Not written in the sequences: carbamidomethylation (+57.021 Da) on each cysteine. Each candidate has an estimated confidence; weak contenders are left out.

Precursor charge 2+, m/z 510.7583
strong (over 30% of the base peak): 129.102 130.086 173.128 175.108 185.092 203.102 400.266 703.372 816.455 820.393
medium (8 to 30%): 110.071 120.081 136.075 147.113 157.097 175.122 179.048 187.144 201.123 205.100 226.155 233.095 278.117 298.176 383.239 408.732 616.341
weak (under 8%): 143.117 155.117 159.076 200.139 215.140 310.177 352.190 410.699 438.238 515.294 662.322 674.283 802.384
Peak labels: y1 at 147.113; y2 at 310.177; y4 at 438.238; y6 at 662.322; y8 at 820.393; y8++ at 410.699; b2 at 201.123; y1-H2O at 129.102; y1-NH3 at 130.086; y8-H2O at 802.384; a2 at 173.128; Imm-H at 110.071; Imm-Y at 136.075
Putative IDs:
1. SIGTSHGAYK: almost certain
Molecular formula: C44H69N13O15
Bonds covered: 5 of 9
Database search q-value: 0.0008
Peptide ends: one end was not made by the enzyme
Order not shown by the fragments: S1-I2, G3-T4, S5-H6, G7-A8

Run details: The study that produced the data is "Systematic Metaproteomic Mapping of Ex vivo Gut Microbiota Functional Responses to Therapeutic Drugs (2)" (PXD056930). Sample conditions: organism: human gut metagenome; material: feces (ex vivo cultured gut microbiota). Cleavage enzyme: trypsin. Fragmentation: HCD; instrument: Orbitrap Exploris 480.